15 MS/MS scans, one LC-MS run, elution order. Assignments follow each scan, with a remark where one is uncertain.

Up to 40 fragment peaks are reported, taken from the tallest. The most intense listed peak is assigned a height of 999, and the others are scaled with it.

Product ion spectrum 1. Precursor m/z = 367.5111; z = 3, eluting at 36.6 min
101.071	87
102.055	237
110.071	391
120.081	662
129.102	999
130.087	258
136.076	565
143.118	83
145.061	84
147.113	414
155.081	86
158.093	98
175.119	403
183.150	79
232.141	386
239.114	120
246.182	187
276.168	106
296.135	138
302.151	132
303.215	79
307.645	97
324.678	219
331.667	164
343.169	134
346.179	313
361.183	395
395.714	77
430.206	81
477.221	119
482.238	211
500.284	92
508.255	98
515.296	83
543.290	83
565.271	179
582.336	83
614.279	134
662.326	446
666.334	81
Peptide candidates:
- M[Oxidation]YKPGFEGR, 99%
Intensity explained: 50%; Residues the ladder does not order: M1-Y2
What each peak is: y(1) at 175.119, y(2) at 232.141, y(3) at 361.183, y(4) at 508.255, y(5) at 565.271, y(6) at 662.326, y(6)^2 at 331.667, y(7)^2 at 395.714, y(1)-NH3 at 158.093, y(3)-H2O at 343.169, precursor-CH4SO^3 at 346.179, PG internal at 155.081, PGF internal at 302.151, imm(E) at 102.055, imm(F) at 120.081, imm(Y) at 136.076

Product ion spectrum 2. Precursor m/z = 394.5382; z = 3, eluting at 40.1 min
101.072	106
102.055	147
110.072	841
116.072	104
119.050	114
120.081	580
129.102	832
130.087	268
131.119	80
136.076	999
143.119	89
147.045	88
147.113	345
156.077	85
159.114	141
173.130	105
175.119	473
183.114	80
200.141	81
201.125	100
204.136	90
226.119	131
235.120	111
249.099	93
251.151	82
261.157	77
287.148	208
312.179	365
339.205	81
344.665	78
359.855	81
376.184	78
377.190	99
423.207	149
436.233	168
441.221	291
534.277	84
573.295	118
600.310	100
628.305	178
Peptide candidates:
- NLRDEIEHR, 90%
Intensity explained: 32%; Residues the ladder does not order: N1-E5
What each peak is: y(1) at 175.119, y(2) at 312.179, y(3) at 441.221, b(5) at 628.305, y(3)-H2O at 423.207, a(2) at 200.141, a(5) at 600.310, imm(E) at 102.055, imm(H) at 110.072

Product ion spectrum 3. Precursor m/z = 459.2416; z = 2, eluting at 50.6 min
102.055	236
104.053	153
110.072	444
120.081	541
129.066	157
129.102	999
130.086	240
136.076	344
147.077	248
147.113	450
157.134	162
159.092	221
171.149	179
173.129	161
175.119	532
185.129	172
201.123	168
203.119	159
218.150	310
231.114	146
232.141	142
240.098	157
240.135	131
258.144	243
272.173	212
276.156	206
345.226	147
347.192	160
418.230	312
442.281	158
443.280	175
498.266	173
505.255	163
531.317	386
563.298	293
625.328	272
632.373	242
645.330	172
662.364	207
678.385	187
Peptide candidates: no reliable match

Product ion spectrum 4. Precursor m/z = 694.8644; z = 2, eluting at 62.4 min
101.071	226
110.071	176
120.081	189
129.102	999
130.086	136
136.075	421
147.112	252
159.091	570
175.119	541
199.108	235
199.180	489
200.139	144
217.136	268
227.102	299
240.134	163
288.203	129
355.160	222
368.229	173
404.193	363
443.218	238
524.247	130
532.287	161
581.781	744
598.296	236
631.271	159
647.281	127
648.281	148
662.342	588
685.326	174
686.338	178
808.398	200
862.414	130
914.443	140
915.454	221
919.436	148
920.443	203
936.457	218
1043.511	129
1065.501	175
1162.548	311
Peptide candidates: unassigned

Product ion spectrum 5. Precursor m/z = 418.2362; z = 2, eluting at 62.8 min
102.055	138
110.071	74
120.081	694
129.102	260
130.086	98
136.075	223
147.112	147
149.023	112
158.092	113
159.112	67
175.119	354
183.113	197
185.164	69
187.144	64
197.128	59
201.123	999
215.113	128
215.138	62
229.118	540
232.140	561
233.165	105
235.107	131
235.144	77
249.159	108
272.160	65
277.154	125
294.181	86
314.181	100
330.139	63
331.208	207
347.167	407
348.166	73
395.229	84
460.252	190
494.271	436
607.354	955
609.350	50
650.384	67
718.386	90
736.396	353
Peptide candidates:
- VEIYVGR, 98%
Intensity explained: 62%; Residues the ladder does not order: none
What each peak is: y(1) at 175.119, y(2) at 232.140, y(3) at 331.208, y(4) at 494.271, y(5) at 607.354, y(6) at 736.396, b(2) at 229.118, y(1)-NH3 at 158.092, y(2)-NH3 at 215.113, y(3)-NH3 at 314.181, y(6)-H2O at 718.386, a(2) at 201.123, IY-CO internal at 249.159, IY internal at 277.154, imm(E) at 102.055, imm(Y) at 136.075

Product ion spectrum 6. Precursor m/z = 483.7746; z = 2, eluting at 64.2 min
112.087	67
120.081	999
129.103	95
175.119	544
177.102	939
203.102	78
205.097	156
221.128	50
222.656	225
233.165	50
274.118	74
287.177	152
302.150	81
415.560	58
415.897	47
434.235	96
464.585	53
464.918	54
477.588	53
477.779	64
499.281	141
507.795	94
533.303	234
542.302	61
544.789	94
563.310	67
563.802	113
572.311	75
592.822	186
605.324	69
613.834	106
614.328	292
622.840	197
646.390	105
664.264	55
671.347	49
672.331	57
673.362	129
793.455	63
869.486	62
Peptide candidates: unidentified

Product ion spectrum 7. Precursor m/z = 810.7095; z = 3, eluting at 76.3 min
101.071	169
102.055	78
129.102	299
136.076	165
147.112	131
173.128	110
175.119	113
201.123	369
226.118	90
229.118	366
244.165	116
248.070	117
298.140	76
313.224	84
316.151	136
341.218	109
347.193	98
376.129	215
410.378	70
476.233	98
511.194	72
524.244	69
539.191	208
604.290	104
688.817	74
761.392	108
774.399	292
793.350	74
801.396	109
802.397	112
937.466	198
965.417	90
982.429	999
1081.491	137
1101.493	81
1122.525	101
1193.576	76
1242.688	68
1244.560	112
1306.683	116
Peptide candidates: none found

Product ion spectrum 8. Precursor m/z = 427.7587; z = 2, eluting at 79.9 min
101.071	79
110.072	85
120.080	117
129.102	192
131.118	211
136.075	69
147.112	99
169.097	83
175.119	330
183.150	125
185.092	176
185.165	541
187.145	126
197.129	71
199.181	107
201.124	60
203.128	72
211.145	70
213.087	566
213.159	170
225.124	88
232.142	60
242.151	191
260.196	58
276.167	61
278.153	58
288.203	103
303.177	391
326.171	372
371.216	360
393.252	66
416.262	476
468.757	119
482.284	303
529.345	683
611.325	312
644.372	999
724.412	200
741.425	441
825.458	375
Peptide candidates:
- LPDILQR, 98%
Intensity explained: 58%; Residues the ladder does not order: none
What each peak is: y(1) at 175.119, y(2) at 303.177, y(3) at 416.262, y(4) at 529.345, y(5) at 644.372, y(6) at 741.425, y(6)^2 at 371.216, b(2) at 211.145, b(3) at 326.171, a(2) at 183.150, PD-CO internal at 185.092, PD internal at 213.087, LQ internal at 242.151, imm(Q) at 101.071
Probable co-eluting peptide: VILQTLEGHLR, 3+, precursor 426.92. Ions: b(2) at 213.159, y(2) at 288.203, y(4) at 482.284, y(5) at 611.325, y(6) at 724.412, y(7) at 825.458

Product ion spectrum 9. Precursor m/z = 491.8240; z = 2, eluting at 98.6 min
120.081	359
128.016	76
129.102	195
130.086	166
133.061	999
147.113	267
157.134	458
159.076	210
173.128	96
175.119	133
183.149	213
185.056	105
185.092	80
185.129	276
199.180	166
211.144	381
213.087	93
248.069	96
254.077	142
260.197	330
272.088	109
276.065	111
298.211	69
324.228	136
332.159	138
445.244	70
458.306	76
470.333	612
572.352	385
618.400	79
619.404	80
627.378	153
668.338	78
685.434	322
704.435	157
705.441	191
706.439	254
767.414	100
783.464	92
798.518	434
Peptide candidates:
- AILINVALR, 90%
Intensity explained: 25%; Residues the ladder does not order: A1-I2, V6-L8
What each peak is: y(1) at 175.119, y(4) at 458.306, y(5) at 572.352, y(6) at 685.434, y(7) at 798.518, b(2) at 185.129, b(3) at 298.211, a(2) at 157.134

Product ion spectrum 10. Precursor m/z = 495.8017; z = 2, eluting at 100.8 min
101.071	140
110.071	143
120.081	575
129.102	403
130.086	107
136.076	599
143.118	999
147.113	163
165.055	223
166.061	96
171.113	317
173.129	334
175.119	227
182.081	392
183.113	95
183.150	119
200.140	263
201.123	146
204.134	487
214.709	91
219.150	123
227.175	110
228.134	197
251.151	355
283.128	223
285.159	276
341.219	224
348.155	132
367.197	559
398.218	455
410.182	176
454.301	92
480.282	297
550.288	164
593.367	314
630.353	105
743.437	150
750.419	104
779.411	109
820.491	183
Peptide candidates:
- [Acetyl]-KVQLLGYK, 90%
Intensity explained: 43%; Residues the ladder does not order: V2-Q3
What each peak is: y(1) at 147.113, y(3) at 367.197, y(4) at 480.282, y(5) at 593.367, y(7) at 820.491, b(1) at 171.113, b(6)^2 at 341.219, y(1)-H2O at 129.102, y(1)-NH3 at 130.086, a(1) at 143.118, VQLL internal at 454.301, imm(Q) at 101.071, imm(Y) at 136.076

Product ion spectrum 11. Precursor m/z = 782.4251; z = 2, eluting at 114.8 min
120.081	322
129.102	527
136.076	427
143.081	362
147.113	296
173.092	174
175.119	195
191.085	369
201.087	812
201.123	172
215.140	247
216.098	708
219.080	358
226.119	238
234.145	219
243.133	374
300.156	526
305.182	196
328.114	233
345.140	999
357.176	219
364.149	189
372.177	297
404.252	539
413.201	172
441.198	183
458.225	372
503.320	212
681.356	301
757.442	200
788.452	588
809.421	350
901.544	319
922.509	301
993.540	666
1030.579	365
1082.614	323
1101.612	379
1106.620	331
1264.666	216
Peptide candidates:
- TNELLAIQNYVASK, 99%
Intensity explained: 52%; Residues the ladder does not order: T1-N2, N9-Y10
What each peak is: y(1) at 147.113, y(2) at 234.145, y(3) at 305.182, y(4) at 404.252, y(6) at 681.356, y(7) at 809.421, y(8) at 922.509, y(9) at 993.540, y(10) at 1106.620, b(2) at 216.098, b(3) at 345.140, b(4) at 458.225, y(1)-H2O at 129.102, b(3)-NH3 at 328.114, b(4)-NH3 at 441.198, EL-CO internal at 215.140, EL internal at 243.133, NEL internal at 357.176, imm(Y) at 136.076
Probable co-eluting peptide: AEVYAELGEVVTGVK, 2+, precursor 782.42. Ions: b(2) at 201.087, b(3) at 300.156, y(5) at 503.320, y(8) at 788.452, y(10) at 1030.579, y(11) at 1101.612

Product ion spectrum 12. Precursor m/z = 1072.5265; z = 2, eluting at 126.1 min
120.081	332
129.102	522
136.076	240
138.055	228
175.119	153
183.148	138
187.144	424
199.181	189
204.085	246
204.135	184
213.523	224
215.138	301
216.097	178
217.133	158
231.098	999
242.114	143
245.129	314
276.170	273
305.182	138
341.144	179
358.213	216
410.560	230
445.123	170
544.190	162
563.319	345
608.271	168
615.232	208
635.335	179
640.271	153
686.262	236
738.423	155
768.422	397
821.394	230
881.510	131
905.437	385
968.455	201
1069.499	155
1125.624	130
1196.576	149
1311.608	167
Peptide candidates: no peptide assigned

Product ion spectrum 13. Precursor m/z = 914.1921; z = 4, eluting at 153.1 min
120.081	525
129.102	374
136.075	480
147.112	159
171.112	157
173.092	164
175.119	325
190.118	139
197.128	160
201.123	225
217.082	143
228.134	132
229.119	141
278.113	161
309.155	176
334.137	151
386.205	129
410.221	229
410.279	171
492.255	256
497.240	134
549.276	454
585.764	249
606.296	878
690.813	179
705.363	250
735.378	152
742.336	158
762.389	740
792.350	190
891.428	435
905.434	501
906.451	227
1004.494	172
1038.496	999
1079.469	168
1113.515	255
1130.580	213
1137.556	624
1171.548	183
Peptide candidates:
- VGTQGNQWNLGQTDLPASASTYNIVFEGVGGPGYR, 90%
Intensity explained: 66%; Residues the ladder does not order: V1-Q4, G5-I24, P32-Y34
What each peak is: y(1) at 175.119, y(4) at 492.255, y(5) at 549.276, y(6) at 606.296, y(7) at 705.363, y(8) at 762.389, y(9) at 891.428, y(10) at 1038.496, y(11) at 1137.556, b(4) at 386.205, a(2) at 129.102, LG internal at 171.112, DL-CO internal at 201.123, TD internal at 217.082, NL internal at 228.134, DL internal at 229.119, YN internal at 278.113, FEG internal at 334.137, imm(F) at 120.081, imm(Y) at 136.075

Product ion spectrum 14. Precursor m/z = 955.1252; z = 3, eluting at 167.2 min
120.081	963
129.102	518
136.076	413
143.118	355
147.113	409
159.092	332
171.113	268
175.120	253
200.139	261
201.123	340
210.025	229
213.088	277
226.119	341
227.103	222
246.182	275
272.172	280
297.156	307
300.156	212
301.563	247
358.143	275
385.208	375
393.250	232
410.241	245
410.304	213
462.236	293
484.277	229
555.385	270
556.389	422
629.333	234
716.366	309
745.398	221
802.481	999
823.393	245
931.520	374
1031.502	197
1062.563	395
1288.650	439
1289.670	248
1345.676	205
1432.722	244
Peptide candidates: no reliable match

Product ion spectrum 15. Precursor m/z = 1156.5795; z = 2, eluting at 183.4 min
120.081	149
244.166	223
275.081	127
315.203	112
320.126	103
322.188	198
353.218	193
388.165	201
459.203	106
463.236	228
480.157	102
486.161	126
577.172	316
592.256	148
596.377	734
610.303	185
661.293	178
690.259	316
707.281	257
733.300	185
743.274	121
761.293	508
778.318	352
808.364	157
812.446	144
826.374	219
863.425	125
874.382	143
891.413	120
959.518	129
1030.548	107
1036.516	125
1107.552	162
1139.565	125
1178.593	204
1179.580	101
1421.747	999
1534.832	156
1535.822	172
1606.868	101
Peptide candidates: unknown

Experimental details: The origin of the sample is Dreissena rostriformis bugensis. Cleavage enzyme: trypsin. MS/MS acquired on Q Exactive HF-X.